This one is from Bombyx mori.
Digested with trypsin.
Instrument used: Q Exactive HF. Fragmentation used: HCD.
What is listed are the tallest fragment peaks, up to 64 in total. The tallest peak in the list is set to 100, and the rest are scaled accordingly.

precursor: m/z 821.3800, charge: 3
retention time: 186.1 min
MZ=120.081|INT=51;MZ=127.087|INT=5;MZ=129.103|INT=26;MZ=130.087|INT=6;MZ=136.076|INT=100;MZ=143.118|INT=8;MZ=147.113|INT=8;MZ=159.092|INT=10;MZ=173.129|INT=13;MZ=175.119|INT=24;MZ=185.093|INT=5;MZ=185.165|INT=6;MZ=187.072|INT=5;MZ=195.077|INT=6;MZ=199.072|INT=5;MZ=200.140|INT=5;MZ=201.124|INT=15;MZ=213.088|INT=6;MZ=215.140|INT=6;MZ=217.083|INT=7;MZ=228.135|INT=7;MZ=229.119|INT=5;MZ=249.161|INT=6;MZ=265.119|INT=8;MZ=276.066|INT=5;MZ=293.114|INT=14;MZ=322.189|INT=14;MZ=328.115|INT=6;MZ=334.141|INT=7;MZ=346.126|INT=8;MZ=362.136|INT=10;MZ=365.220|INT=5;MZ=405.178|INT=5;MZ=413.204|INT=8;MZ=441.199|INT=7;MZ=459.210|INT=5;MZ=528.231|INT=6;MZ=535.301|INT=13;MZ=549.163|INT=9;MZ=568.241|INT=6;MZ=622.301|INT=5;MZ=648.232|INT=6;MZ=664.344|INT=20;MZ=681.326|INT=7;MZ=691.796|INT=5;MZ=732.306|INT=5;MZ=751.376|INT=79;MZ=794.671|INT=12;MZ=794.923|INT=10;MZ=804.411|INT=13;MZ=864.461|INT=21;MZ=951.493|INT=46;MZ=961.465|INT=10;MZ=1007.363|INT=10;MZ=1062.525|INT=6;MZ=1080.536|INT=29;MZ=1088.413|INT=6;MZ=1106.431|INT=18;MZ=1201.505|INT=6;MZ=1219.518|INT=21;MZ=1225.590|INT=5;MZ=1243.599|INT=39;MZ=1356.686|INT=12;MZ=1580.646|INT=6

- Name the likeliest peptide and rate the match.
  {"ETDISGEC[+57.0215]DVIYESISENVFR": "99%"}

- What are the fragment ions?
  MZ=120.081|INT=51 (imm F);MZ=127.087|INT=5 (?);MZ=129.103|INT=26 (?);MZ=130.087|INT=6 (?);MZ=136.076|INT=100 (imm Y);MZ=143.118|INT=8 (?);MZ=147.113|INT=8 (?);MZ=159.092|INT=10 (?);MZ=173.129|INT=13 (internal IS-CO);MZ=175.119|INT=24 (y1);MZ=185.093|INT=5 (?);MZ=185.165|INT=6 (?);MZ=187.072|INT=5 (internal GE);MZ=195.077|INT=6 (?);MZ=199.072|INT=5 (internal TD-H2O);MZ=200.140|INT=5 (?);MZ=201.124|INT=15 (internal IS);MZ=213.088|INT=6 (b2-H2O);MZ=215.140|INT=6 (?);MZ=217.083|INT=7 (internal TD);MZ=228.135|INT=7 (?);MZ=229.119|INT=5 (internal DI);MZ=249.161|INT=6 (?);MZ=265.119|INT=8 (internal YE-CO);MZ=276.066|INT=5 (internal C[+57.0215]D);MZ=293.114|INT=14 (internal YE);MZ=322.189|INT=14 (y2);MZ=328.115|INT=6 (b3-H2O);MZ=334.141|INT=7 (?);MZ=346.126|INT=8 (b3);MZ=362.136|INT=10 (?);MZ=365.220|INT=5 (?);MZ=405.178|INT=5 (?);MZ=413.204|INT=8 (?);MZ=441.199|INT=7 (b4-H2O);MZ=459.210|INT=5 (b4);MZ=528.231|INT=6 (b5-H2O);MZ=535.301|INT=13 (y4);MZ=549.163|INT=9 (?);MZ=568.241|INT=6 (?);MZ=622.301|INT=5 (y10++);MZ=648.232|INT=6 (?);MZ=664.344|INT=20 (y5);MZ=681.326|INT=7 (?);MZ=691.796|INT=5 (?);MZ=732.306|INT=5 (b7);MZ=751.376|INT=79 (y6);MZ=794.671|INT=12 (?);MZ=794.923|INT=10 (?);MZ=804.411|INT=13 (?);MZ=864.461|INT=21 (y7);MZ=951.493|INT=46 (y8);MZ=961.465|INT=10 (?);MZ=1007.363|INT=10 (b9);MZ=1062.525|INT=6 (y9-H2O);MZ=1080.536|INT=29 (y9);MZ=1088.413|INT=6 (?);MZ=1106.431|INT=18 (b10);MZ=1201.505|INT=6 (b11-H2O);MZ=1219.518|INT=21 (b11);MZ=1225.590|INT=5 (y10-H2O);MZ=1243.599|INT=39 (y10);MZ=1356.686|INT=12 (y11);MZ=1580.646|INT=6 (b14-H2O)

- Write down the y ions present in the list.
  y1, y2, y4, y5, y6, y7, y8, y9, y10 and y11.

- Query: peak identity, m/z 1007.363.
  m/z 1007.363 is due to b9, that is, the first 9 residues (ETDISGECD), charge 1+.

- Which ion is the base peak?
  m/z 136.076 represents imm Y, namely the immonium ion of tyrosine.

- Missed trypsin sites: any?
  No missed cleavages.